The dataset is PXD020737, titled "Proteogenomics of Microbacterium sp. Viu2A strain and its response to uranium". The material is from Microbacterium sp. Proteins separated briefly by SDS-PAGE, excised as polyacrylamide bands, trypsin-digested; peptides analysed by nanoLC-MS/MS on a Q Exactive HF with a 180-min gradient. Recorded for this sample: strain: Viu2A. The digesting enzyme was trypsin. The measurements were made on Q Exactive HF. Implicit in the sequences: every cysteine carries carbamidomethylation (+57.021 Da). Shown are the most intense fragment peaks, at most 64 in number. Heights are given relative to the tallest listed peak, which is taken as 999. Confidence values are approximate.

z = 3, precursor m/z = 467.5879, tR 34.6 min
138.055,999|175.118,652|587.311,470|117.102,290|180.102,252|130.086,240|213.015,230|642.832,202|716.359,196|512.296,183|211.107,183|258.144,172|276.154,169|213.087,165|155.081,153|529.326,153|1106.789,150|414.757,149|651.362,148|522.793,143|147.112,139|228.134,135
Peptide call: VQETDLSVPTRR, 0.90
Modified residues: none | Theoretical neutral mass: 1399.7419 Da | Bond coverage: 5 of 11 | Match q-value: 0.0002
Explained peaks: 175.118 is y1+, 587.311 is y10++, 642.832 is y11-NH3++, 512.296 is y4-NH3+, 211.107 is b2-NH3+, 529.326 is y4+, 414.757 is y7++, 522.793 is y9++, 228.134 is b2+